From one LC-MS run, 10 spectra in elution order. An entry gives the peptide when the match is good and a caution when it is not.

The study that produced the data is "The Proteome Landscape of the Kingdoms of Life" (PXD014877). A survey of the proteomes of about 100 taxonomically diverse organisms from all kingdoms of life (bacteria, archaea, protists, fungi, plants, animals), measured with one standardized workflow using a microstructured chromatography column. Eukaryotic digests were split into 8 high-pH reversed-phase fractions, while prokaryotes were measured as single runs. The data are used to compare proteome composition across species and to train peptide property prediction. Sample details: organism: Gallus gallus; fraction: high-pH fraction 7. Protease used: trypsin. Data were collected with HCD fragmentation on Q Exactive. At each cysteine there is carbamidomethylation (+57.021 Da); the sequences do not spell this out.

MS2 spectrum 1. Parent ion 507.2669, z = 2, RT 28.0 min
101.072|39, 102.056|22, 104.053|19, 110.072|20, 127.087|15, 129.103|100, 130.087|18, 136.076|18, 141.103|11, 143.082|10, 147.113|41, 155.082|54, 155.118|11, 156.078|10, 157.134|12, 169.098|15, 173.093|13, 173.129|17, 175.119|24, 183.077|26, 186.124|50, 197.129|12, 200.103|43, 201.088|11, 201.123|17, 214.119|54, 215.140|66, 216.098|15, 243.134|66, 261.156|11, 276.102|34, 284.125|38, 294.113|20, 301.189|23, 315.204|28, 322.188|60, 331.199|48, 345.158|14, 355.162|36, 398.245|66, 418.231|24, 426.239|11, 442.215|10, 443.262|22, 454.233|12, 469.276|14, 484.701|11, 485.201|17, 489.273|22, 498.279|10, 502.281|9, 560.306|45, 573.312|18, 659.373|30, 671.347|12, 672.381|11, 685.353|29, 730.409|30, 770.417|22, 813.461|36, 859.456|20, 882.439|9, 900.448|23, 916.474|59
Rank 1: LSQSEAPPGK 95%
Chemical formula: C43H72N12O16 | From protein: GON-4-like protein (GON4L, A0A8V1ADR8) | Residues: 948-957 | Residues the ladder does not order: S4-E5, P8-G9
Fragment annotation: [(129.103, "y1-18"), (398.245, "y4"), (186.124, "y2-18"), (147.113, "y1"), (101.072, "Imm-Q"), (685.353, "y7"), (900.448, "y9"), (301.189, "y3"), (102.056, "Imm-E"), (130.087, "y1-17"), (173.129, "a2"), (201.123, "b2"), (469.276, "y5"), (442.215, "y9-17(2+)"), (882.439, "y9-18")]
Probable co-eluting peptide: PGEAVAASPSK/2 at m/z 507.27, with b2 155.082, b3 284.125, y3 331.199, b4 355.162, y4 418.231, b5 454.233, y6 560.306, y7 659.373, y8 730.409, y9 859.456, y10 916.474

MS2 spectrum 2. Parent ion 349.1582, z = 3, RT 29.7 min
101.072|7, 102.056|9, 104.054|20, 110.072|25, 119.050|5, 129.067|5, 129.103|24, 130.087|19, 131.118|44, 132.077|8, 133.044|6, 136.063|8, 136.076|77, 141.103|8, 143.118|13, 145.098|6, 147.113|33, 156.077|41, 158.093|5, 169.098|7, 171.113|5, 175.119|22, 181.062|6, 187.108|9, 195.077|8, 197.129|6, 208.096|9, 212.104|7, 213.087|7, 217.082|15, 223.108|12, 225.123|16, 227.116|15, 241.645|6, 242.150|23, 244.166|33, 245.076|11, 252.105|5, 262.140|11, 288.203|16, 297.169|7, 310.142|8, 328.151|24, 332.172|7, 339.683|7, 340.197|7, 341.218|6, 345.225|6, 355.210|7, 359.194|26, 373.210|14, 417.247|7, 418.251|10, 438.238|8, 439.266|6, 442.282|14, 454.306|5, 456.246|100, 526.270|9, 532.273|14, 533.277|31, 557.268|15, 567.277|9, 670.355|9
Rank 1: TQECADPPK 70%
Fragment annotation: [(456.246, "y4"), (147.113, "y1"), (244.166, "y2"), (129.103, "y1-18"), (130.087, "y1-17"), (102.056, "Imm-E"), (438.238, "y4-18"), (310.142, "internal DPP"), (101.072, "Imm-Q"), (212.104, "b2-18"), (213.087, "b2-17"), (341.218, "y3"), (133.044, "Imm-C(cam)"), (171.113, "y3(2+)")]

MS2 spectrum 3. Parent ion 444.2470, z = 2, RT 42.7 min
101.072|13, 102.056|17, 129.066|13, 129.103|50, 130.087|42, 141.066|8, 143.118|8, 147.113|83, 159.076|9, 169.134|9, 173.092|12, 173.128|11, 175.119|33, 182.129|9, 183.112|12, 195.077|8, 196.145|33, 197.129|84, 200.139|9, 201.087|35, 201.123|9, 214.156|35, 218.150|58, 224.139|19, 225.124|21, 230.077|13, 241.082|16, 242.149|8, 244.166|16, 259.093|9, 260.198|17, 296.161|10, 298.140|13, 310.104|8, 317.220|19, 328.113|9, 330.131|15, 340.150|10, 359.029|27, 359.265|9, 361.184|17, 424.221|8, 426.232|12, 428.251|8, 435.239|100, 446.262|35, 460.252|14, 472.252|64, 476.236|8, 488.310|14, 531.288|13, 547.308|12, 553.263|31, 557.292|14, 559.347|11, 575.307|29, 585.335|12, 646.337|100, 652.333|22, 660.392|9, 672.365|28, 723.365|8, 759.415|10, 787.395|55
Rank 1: QLAEEVAK 99%
Chemical formula: C38H66N10O14 | Residues the ladder does not order: none
Fragment annotation: [(435.239, "parent-18(2+)"), (646.337, "y6"), (147.113, "y1"), (218.150, "y2"), (129.103, "y1-18"), (130.087, "y1-17"), (214.156, "a2"), (446.262, "y4"), (201.087, "internal AE"), (553.263, "b5-18"), (575.307, "y5"), (652.333, "b6-18"), (225.124, "b2-17"), (224.139, "b2-18"), (317.220, "y3"), (102.056, "Imm-E"), (241.082, "internal EE-18"), (330.131, "internal AEE"), (557.292, "y5-18"), (101.072, "a1"), (173.092, "internal AE-28"), (296.161, "b3-17"), (759.415, "y7"), (201.123, "y2-17"), (259.093, "internal EE"), (200.139, "y2-18"), (242.149, "b2"), (428.251, "y4-18"), (723.365, "b7-18"), (424.221, "b4-18")]

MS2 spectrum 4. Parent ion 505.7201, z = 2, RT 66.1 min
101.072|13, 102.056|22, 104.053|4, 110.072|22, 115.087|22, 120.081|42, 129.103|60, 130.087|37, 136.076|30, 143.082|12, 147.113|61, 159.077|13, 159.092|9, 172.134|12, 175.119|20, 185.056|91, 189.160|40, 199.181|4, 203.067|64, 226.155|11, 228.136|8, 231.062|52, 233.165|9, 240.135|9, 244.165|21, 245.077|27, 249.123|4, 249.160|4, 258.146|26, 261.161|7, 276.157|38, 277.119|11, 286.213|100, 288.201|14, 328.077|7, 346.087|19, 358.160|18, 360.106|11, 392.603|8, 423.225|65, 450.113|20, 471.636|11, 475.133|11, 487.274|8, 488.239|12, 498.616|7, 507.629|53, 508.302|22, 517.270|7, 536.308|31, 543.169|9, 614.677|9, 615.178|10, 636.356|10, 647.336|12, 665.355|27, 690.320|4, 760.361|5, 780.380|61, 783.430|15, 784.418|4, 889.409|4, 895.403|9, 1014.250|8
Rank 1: DDDEIFEK 99%
Chemical formula: C43H63N9O19 | From protein: Eukaryotic translation initiation factor 4 gamma 1 (EIF4G1, A0A8V0Z8Y0) | Residues: 899-906 | Residues the ladder does not order: none
Fragment annotation: [(423.225, "y3"), (203.067, "a2"), (780.380, "y6"), (147.113, "y1"), (129.103, "y1-18"), (231.062, "b2"), (120.081, "Imm-F"), (276.157, "y2"), (130.087, "y1-17"), (536.308, "y4"), (665.355, "y5"), (258.146, "y2-18"), (102.056, "Imm-E"), (346.087, "b3"), (358.160, "internal DEI"), (647.336, "y5-18"), (475.133, "b4"), (360.106, "internal DDE"), (895.403, "y7"), (328.077, "b3-18")]

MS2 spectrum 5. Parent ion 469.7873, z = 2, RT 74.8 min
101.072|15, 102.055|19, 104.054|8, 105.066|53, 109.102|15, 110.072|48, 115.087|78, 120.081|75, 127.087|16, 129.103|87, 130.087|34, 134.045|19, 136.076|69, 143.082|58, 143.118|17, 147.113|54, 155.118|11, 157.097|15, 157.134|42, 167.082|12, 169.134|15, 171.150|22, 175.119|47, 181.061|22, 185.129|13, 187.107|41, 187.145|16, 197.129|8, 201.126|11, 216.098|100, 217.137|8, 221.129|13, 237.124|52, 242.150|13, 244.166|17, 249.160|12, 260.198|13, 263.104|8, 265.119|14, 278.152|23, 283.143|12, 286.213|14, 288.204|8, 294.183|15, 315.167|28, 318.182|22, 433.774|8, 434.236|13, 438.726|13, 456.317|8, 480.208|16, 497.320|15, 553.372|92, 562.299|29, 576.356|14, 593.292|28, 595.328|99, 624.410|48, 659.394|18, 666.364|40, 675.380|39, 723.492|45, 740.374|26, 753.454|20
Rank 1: SQVAPPVLK 90%
Chemical formula: C43H75N11O12 | Residues the ladder does not order: S1-Q2, P6-V7
Fragment annotation: [(216.098, "b2"), (553.372, "y5"), (129.103, "y1-18"), (147.113, "y1"), (624.410, "y6"), (130.087, "y1-17"), (562.299, "b6-18"), (315.167, "b3"), (294.183, "internal PPV"), (101.072, "Imm-Q"), (260.198, "y2"), (456.317, "y4")]

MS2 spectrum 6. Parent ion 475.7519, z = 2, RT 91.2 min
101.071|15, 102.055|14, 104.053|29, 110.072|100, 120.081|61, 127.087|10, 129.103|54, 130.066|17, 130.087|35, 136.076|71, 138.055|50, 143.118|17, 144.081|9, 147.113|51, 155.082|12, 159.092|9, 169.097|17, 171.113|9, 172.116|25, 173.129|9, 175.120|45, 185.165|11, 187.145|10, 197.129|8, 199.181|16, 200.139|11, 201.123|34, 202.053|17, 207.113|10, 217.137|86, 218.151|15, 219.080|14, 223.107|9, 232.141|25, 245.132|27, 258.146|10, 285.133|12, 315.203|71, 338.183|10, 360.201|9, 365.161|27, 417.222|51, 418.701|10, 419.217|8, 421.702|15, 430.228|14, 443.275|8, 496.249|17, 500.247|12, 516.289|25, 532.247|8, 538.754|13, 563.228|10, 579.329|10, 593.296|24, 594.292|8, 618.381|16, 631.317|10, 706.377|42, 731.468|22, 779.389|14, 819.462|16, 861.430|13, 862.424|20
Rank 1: MLIYDPAK 90%
Chemical formula: C44H71N9O12S | Residues the ladder does not order: none
Fragment annotation: [(217.137, "a2"), (136.076, "Imm-Y"), (315.203, "y3"), (129.103, "y1-18"), (147.113, "y1"), (706.377, "y6"), (130.087, "y1-17"), (201.123, "y2-17"), (104.053, "Imm-M"), (245.132, "b2"), (593.296, "y5"), (819.462, "y7"), (218.151, "y2"), (430.228, "y4"), (200.139, "y2-18")]
Probable co-eluting peptide: VNFHM(ox)FDVGGQR/3 at m/z 474.89, with y1 175.120, y3 360.201, y4 417.222, y5 516.289, y6 631.317

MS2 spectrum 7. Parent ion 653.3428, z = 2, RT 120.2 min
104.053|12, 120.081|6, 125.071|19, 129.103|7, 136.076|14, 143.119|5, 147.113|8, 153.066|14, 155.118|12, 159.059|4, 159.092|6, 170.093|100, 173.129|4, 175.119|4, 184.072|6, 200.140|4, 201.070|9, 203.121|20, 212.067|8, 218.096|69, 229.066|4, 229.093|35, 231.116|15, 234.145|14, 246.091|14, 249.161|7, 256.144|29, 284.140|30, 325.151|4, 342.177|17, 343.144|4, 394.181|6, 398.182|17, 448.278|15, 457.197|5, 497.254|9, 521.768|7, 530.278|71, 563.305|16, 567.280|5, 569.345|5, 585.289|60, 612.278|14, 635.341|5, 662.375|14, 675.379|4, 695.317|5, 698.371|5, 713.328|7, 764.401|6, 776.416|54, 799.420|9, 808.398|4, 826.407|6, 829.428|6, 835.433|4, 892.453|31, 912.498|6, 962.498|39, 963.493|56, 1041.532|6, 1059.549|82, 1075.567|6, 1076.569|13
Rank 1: VMYLTIPPDEK 90%
Chemical formula: C60H96N12O18S | Residues the ladder does not order: V1-M2, P7-E10
Fragment annotation: [(585.289, "y5"), (284.140, "y5-18(2+)"), (203.121, "a2"), (231.116, "b2"), (136.076, "Imm-Y"), (104.053, "Imm-M"), (799.420, "y7"), (147.113, "y1"), (129.103, "y1-18"), (394.181, "b3"), (1075.567, "y9"), (912.498, "y8"), (567.280, "y5-18"), (698.371, "y6")]
Probable co-eluting peptide: NMPWNVDTLSK/2 at m/z 652.82, with y2 234.145, b2 246.091, b3 343.144, y4 448.278, y5 563.305, y6 662.375, y7 776.416, y8 962.498, y9 1059.549

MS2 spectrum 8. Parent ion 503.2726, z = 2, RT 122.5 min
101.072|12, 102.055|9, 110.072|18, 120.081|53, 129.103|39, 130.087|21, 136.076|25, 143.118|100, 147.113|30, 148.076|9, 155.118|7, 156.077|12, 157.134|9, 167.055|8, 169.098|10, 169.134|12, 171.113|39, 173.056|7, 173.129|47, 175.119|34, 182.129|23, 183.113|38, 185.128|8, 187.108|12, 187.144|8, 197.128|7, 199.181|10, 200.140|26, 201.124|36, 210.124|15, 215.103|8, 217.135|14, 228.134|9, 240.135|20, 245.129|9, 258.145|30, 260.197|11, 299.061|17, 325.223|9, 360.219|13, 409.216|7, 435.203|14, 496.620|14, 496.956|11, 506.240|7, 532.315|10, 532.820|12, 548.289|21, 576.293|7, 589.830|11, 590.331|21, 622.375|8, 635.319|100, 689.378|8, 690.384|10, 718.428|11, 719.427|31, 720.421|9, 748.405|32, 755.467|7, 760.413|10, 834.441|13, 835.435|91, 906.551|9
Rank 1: GLSLSLMER 95%
Chemical formula: C42H76N12O14S | Residues the ladder does not order: G1-L2, M7-E8
Fragment annotation: [(143.118, "a2"), (635.319, "y5"), (835.435, "y7"), (171.113, "b2"), (175.119, "y1"), (748.405, "y6"), (258.145, "b3"), (548.289, "y4"), (240.135, "b3-18"), (435.203, "y3"), (102.055, "Imm-E"), (409.216, "y7-18(2+)")]

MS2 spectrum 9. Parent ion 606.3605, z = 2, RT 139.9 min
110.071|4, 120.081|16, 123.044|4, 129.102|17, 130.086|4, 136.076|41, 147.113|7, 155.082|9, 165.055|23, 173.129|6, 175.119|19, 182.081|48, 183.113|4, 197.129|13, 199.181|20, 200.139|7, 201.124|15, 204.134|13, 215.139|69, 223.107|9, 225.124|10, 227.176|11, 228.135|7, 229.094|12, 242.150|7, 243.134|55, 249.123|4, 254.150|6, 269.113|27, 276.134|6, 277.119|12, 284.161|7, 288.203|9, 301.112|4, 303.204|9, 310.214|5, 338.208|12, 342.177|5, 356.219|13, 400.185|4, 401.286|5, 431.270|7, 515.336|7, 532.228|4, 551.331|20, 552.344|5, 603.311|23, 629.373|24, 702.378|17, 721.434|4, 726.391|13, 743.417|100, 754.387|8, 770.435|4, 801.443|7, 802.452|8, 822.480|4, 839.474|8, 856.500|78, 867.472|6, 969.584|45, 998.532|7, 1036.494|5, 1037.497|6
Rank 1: ELLLNNNLLR 99%
Chemical formula: C53H94N16O16 | Residues the ladder does not order: E1-L2
Fragment annotation: [(743.417, "y6"), (856.500, "y7"), (215.139, "a2"), (243.134, "b2"), (969.584, "y8"), (629.373, "y5"), (199.181, "internal LL-28"), (175.119, "y1"), (726.391, "y6-17"), (356.219, "b3"), (229.094, "internal NN"), (338.208, "b3-18"), (227.176, "internal LL"), (225.124, "b2-18"), (288.203, "y2"), (839.474, "y7-17"), (228.135, "internal LN"), (200.139, "internal LN-28"), (342.177, "internal LNN"), (401.286, "y3")]

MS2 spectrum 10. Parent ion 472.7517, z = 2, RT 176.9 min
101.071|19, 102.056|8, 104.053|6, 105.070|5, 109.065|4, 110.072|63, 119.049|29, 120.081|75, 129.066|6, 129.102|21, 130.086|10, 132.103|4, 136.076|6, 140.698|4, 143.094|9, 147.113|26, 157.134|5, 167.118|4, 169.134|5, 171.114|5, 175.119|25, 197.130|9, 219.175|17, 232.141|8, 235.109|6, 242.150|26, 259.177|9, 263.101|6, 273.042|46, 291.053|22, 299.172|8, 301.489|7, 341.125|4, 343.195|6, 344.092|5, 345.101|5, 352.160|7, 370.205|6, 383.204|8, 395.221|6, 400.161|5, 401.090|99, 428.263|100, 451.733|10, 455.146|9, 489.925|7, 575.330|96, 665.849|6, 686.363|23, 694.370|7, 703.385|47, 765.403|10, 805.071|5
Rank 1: unidentified